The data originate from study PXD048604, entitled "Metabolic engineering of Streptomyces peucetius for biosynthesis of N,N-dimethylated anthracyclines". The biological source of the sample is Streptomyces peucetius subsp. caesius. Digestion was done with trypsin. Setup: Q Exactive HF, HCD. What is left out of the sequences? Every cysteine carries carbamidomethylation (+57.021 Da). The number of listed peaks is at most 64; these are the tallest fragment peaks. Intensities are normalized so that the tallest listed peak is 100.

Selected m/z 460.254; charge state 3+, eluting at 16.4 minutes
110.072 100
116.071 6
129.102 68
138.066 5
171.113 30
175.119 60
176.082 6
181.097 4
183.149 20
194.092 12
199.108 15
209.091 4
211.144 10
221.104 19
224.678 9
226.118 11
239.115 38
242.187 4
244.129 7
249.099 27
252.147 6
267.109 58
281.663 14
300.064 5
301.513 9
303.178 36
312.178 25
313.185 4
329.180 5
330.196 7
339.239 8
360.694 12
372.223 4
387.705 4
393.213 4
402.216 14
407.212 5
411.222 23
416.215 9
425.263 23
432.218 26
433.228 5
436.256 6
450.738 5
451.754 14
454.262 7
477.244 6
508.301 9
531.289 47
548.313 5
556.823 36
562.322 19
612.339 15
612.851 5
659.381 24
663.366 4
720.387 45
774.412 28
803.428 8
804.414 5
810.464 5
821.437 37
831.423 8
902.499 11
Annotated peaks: 110.07 = imm. H; 175.12 = y1; 183.15 = internal PL-CO; 211.14 = internal PL; 239.12 = a2; 242.19 = internal LK; 244.13 = internal KD; 249.10 = b2-H2O; 267.11 = b2; 303.18 = y2; 330.20 = y5²⁺; 339.24 = internal PLK; 360.69 = b6²⁺; 372.22 = internal KDK; 387.71 = y6²⁺; 416.22 = b7-NH3²⁺; 432.22 = y3; 451.75 = y7²⁺; 477.24 = b4; 508.30 = y8²⁺; 531.29 = y4; 548.31 = y9-NH3²⁺; 556.82 = y9²⁺; 612.34 = y10-H2O²⁺; 659.38 = y5; 774.41 = y6; 831.42 = b7-NH3; 902.50 = y7
Call: HEPLKDKVEQR
Assignment confidence: confident, 99%
PTMs: none
Elemental formula: C59H99N19O19
Cleavages seen: 9 of 10
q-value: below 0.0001
From protein: Glucokinase (OGH68_09320, A0ABY6I3V7)
Residues: 85-95
Order taken from the database: H1-E2